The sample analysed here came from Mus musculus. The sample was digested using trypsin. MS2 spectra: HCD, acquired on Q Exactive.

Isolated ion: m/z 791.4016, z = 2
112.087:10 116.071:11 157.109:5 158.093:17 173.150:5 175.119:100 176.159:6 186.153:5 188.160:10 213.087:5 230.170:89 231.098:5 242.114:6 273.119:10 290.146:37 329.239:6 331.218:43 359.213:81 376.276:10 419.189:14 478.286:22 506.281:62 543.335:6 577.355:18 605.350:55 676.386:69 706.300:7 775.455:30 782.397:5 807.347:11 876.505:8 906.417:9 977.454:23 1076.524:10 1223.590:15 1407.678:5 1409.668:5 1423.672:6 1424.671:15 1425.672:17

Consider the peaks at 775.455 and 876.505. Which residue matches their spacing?
Delta = 101.050; match: threonine (T) (residue mass 101.048).

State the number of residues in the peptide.
Number of residues: 12.

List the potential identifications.
(tmt)-EFVAVTGTEEDR
Confidence: 0.99

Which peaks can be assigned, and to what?
112.087: imm R-NH3; 157.109: y1-H2O; 158.093: y1-NH3; 175.119: y1; 213.087: int TE-H2O; 230.170: intact tag; 231.098: int TE; 273.119: y2-NH3; 290.146: y2; 331.218: a1; 359.213: b1; 419.189: y3; 478.286: a2; 506.281: b2; 577.355: a3; 605.350: b3; 676.386: b4; 706.300: y6; 775.455: b5; 782.397: precursor-H2O(2+); 807.347: y7; 876.505: b6; 906.417: y8; 977.454: y9; 1076.524: y10; 1223.590: y11; 1407.678: b11

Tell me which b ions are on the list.
b1, b2, b3, b4, b5, b6 and b11.